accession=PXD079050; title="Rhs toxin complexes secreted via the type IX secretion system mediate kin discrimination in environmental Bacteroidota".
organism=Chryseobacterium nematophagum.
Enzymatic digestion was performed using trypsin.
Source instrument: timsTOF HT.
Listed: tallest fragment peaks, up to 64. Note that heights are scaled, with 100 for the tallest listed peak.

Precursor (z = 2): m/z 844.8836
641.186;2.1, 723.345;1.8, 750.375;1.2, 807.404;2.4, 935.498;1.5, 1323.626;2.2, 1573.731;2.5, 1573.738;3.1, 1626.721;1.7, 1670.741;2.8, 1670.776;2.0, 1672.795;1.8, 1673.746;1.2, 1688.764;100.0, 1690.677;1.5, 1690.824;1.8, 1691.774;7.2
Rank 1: DSYC(+57.02)DLKGTSGPNFK [90%]
Modifications: carbamidomethylation on C4 | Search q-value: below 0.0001 | Neutral mass: 1687.753 Da | Stretches of unproven order: S2-Y3, C4-D5, T9-K15
Labelled peaks: 750.375 = y7 | 807.404 = y8 | 935.498 = y9 | 1323.626 = y12 | 1573.731 = y14 | 641.186 = b5 | 1688.764 = p